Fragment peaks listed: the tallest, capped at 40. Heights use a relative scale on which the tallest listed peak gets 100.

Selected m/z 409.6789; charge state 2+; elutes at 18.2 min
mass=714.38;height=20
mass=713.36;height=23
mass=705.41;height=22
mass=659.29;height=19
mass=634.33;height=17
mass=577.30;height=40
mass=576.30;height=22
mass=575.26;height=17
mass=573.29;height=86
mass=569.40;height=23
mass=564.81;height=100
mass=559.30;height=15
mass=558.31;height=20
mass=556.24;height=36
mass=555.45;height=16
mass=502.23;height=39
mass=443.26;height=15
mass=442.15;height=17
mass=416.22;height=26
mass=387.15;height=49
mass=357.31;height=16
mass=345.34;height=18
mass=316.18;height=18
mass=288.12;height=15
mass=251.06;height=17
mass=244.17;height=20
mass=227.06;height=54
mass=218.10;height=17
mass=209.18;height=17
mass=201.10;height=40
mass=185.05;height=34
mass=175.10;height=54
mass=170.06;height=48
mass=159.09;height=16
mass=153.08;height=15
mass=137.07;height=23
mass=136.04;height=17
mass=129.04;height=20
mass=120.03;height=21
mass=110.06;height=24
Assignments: y1 +R[Label:13C(6)15N(4)] 185.05, y2 +M 316.18, y3 +A 387.15, y4 +D 502.23, y5 +A 573.29, b6 634.33, y5-NH3 556.24, a2 218.10
Top candidate: NMADAMR[Label:13C(6)15N(4)] (99%)
Mods: a heavy SILAC label on R7
Formula: C24[13C]6H53N7[15N]4O11S2
Error: -2.2 ppm
Cleavages seen: 5 of 6
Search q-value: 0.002
From protein: ATP-citrate synthase (ACLY, P53396)
Protein positions: 555-561
Taxon: Homo sapiens
Measured neutral mass: 817.343 Da

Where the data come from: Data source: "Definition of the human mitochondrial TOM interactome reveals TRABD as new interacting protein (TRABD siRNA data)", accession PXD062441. Organism(s): Homo sapiens. Conditions of this sample: strain: HEK293 Flp-In T-REx; material: whole cell lysate; medium: SILAC DMEM high glucose with 10% dialyzed FBS; time: 72 h after siRNA transfection; silac mix: TRABD siRNA versus non-targeting siRNA. Proteolysis: trypsin. Spectra were recorded on Orbitrap Ascend using HCD fragmentation. MS2 resolution: low (0.5 m/z tolerance).